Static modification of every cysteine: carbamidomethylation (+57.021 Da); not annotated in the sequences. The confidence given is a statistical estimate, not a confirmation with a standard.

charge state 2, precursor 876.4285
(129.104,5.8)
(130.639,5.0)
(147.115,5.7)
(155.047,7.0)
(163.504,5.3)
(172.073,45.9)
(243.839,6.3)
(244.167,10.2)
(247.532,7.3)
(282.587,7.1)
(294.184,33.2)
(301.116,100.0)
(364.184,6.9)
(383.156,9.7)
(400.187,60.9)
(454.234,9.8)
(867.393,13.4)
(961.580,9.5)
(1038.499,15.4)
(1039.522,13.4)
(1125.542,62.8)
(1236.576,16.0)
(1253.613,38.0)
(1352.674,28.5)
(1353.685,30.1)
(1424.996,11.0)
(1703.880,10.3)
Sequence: NGEVVQSGNTNQMVFK [99%]
Error: +6.6 ppm
Explained intensity: 82%
Order taken from the database: N1-G2, G8-V14
Marked peaks:
(129.104,5.8) y1-18
(130.639,5.0) n/a
(147.115,5.7) y1
(155.047,7.0) b2-17
(163.504,5.3) n/a
(172.073,45.9) b2
(243.839,6.3) n/a
(244.167,10.2) n/a
(247.532,7.3) n/a
(282.587,7.1) n/a
(294.184,33.2) y2
(301.116,100.0) b3
(364.184,6.9) n/a
(383.156,9.7) b4-17
(400.187,60.9) b4
(454.234,9.8) n/a
(867.393,13.4) b9-18
(961.580,9.5) n/a
(1038.499,15.4) y9
(1039.522,13.4) n/a
(1125.542,62.8) y10
(1236.576,16.0) y11-17
(1253.613,38.0) y11
(1352.674,28.5) y12
(1353.685,30.1) y12 M+1
(1424.996,11.0) n/a
(1703.880,10.3) n/a

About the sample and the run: Sample: Homo sapiens. Ion dissociation was performed by HCD.